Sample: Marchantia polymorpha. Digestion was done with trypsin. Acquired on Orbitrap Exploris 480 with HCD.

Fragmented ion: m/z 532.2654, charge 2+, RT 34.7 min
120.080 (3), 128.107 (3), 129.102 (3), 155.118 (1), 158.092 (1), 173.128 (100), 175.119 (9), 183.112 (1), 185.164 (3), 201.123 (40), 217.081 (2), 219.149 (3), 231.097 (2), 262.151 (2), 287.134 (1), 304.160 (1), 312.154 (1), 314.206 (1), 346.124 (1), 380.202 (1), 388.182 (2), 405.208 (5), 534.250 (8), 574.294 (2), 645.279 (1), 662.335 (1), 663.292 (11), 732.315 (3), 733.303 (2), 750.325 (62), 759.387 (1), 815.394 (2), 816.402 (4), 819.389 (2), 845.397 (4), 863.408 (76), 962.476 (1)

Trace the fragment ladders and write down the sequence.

In neutral form, the 2+ precursor at m/z 532.2654 has a mass of 1062.516 Da.

y series | from C-terminus | start H2O + H+ (19.018):
y1 175.119: +156.101 = R
y2 304.160: +129.041 = E
y3 405.208: +101.048 = T
y4 534.250: +129.042 = E
y5 663.292: +129.042 = E
y6 750.325: +87.033 = S
y7 863.408: +113.083 = L/I
y8 962.476: +99.068 = V
From: last y ion; to: whole peptide (MH+); difference: 101.05 = T

b ions: N-terminus first, starting mass one proton (1.007):
b2 201.123: +200.116 = tentatively L/I + S, or T + V, order unknown
b3 314.206: +113.083 = L/I

The spectrum is assigned to TVISEETER, calculated mass 1062.519 Da. Telling L from I takes more than these masses.

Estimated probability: 99%
Identified fragments:
mz,ion
175.119,y1
304.160,y2
405.208,y3
534.250,y4
663.292,y5
750.325,y6
863.408,y7
962.476,y8
201.123,b2
314.206,b3
158.092,y1-NH3
287.134,y2-NH3
388.182,y3-NH3
645.279,y5-H2O
732.315,y6-H2O
733.303,y6-NH3
845.397,y7-H2O
183.112,b2-H2O
173.128,a2
217.081,SE internal
231.097,ET internal
346.124,SEE internal